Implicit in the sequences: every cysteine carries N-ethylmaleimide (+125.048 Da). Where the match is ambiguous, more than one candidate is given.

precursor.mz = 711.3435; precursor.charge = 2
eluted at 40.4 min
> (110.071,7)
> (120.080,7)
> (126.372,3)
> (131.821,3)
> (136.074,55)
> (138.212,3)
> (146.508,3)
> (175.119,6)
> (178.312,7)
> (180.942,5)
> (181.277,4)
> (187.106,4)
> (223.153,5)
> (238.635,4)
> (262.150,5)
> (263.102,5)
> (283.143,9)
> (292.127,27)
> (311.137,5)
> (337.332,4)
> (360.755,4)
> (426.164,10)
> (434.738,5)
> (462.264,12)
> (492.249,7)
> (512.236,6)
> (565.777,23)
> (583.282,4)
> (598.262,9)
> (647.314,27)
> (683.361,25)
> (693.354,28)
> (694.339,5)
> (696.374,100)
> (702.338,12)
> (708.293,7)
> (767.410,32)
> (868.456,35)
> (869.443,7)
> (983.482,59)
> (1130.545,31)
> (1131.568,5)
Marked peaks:
| m/z | ion |
|---|---|
| 175.119 | y1+ |
| 262.150 | y2+ |
| 462.264 | y4+ |
| 696.374 | y6+ |
| 767.410 | y7+ |
| 868.456 | y8+ |
| 434.738 | y8++ |
| 983.482 | y9+ |
| 492.249 | y9++ |
| 1130.545 | y10+ |
| 565.777 | y10++ |
| 647.314 | y11++ |
| 292.127 | b3+ |
| 708.293 | b7-H2O+ |
| 702.338 | precursor-H2O++ |
| 263.102 | internal-FD |
| 283.143 | internal-YF-CO |
| 311.137 | internal-YF |
| 426.164 | internal-YFD |
| 110.071 | immonium H |
| 120.080 | immonium F |
| 136.074 | immonium Y |
Leading candidate: GAYFDTAPHSLSR (99%)
Monoisotopic mass: 1420.6735 Da | Mass error: -0.8 ppm | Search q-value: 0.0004 | Species: Rhodotorula toruloides | Observed mass: 1420.672 Da | Residues the ladder does not order: G1-A2, P8-H9, S10-L11

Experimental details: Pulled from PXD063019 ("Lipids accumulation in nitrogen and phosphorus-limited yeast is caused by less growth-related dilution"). Species listed for the study: Yarrowia lipolytica and Rhodotorula toruloides. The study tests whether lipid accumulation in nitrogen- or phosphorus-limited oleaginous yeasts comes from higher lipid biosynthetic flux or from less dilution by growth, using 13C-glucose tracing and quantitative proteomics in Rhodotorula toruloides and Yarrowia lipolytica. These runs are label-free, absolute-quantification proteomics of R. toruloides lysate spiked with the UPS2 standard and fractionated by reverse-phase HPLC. Sample conditions: strain: IFO0880; material: cells; method: label-free data-dependent acquisition, Orbitrap Fusion Lumos. Proteins were subjected to digestion with trypsin. Peptides were fragmented with HCD.